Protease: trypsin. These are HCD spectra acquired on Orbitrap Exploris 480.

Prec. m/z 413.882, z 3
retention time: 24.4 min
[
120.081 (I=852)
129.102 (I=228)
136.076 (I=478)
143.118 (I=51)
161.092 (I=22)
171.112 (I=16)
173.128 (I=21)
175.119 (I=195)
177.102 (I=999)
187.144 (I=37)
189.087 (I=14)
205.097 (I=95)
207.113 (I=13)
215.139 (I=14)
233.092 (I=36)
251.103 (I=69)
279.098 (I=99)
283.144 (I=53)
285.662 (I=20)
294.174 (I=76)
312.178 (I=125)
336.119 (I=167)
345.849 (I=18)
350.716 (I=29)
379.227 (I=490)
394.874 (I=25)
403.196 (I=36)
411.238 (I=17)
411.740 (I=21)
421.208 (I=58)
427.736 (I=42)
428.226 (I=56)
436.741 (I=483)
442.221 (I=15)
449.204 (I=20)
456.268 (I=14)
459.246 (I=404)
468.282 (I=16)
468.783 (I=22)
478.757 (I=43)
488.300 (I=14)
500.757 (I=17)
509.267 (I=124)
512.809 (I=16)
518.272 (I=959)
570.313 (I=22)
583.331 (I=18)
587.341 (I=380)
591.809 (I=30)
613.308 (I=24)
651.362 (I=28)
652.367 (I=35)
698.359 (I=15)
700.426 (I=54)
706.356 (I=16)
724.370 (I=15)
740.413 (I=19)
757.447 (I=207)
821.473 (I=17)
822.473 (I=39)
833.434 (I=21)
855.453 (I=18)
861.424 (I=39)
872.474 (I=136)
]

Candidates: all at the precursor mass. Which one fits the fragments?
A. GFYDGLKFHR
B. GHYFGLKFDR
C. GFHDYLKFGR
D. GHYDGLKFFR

A fits best.

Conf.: 0.99
Fragment annotation: a2 = 177.10, y8 2+ = 518.27, immonium F = 120.08, y6 2+ = 379.23, y7 2+ = 436.74, immonium Y = 136.08, y3 = 459.25, y4 = 587.34, y6 = 757.45, y1 = 175.12, int. YDG = 336.12, y7 = 872.47, y2 = 312.18, y8-H2O 2+ = 509.27, int. YD = 279.10, b2 = 205.10, y4 2+ = 294.17, int. YD-CO = 251.10, y7-NH3 2+ = 428.23, y5 = 700.43, int. GL-CO = 143.12, y7-H2O 2+ = 427.74, y9 2+ = 591.81, y5 2+ = 350.72, y9 3+ = 394.87, y4-NH3 = 570.31, y4-NH3 2+ = 285.66, int. YDGL = 449.20, y6-NH3 = 740.41, y8 3+ = 345.85, y7-NH3 = 855.45, int. GL = 171.11, y3-NH3 = 442.22